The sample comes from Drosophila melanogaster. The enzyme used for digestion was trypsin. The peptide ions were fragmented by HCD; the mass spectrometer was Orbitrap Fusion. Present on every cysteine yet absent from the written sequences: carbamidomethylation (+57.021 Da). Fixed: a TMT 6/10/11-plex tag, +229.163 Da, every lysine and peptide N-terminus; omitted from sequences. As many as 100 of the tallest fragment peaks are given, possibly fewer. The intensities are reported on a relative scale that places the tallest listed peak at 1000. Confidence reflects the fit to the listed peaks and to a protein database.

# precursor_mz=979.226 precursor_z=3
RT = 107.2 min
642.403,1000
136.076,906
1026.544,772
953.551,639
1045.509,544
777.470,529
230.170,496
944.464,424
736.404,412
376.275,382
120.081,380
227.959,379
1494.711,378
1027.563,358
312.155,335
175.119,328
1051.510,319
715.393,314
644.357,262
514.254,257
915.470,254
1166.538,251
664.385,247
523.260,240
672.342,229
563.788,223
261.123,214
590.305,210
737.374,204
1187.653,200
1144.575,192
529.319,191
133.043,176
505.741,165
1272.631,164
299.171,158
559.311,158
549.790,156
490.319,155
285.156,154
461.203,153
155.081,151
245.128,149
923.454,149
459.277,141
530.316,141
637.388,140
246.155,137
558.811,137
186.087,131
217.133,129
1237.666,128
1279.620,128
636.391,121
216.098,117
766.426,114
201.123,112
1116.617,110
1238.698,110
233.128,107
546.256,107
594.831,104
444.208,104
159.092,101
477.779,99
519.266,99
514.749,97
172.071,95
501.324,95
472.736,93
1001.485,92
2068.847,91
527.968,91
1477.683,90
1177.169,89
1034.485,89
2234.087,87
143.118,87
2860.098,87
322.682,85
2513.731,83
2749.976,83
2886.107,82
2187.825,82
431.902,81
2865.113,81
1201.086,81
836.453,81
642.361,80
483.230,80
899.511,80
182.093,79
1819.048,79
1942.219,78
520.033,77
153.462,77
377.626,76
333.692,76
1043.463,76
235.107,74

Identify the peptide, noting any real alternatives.
AEVIPVDYAINGLIVIPYEFNK
Assignment confidence: high, 99%
Lower-ranked matches: none close

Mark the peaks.
F immonium = 120.081 | Y immonium = 136.076 | cleaved tag = 230.170 | internal ING = 285.156 | internal AIN = 299.171 | internal PVD = 312.155 | y(1) = 376.275 | y(2) = 490.319 | a(3) = 501.324 | b(3) = 529.319 | internal PVDYA = 546.256 | y(3) = 637.388 | b(4) = 642.403 | y(4) = 766.426 | b(7) = 953.551 | y(6) = 1026.544 | b(8) = 1116.617 | b(9) = 1187.653 | y(8) = 1238.698

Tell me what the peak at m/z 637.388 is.
Identity of m/z 637.388: y(3) - the last 3 residues (FNK), charge 1+.

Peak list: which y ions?
y1, y2, y3, y4, y6 and y8.

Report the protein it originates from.
Fatty acyl-CoA reductase (Dmel\CG30427, Q9W0Y5), residues 277 to 298; the same sequence is also encoded elsewhere (other genes: 1).

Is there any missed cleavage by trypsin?
No site was missed.